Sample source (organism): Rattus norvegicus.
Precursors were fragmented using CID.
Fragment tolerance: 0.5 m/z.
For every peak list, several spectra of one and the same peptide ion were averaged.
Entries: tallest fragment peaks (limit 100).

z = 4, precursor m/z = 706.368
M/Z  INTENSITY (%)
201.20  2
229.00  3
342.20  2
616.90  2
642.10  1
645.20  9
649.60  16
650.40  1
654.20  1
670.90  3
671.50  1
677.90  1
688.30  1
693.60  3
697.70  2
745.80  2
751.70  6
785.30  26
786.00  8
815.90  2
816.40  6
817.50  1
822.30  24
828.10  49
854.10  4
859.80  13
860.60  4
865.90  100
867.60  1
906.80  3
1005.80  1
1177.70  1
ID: DLLQTELSSFLDVQKDADAVDKIMK - 90%
Protein match: Protein S100-A1 (S100a1, P35467)
Protein's organism: Rattus norvegicus
Order not fixed by the main ion series: D1-L2, Q4-T5, E6-L7, S8-K15, D16-K25
Assignments:
b(2) 229.00
y(18) 3+ 670.90
y(20) 3+ 751.70
y(21) 3+ or a(7) 785.30
y(22) 3+ 828.10
b(15) 2+ 859.80
y(23) 3+ 865.90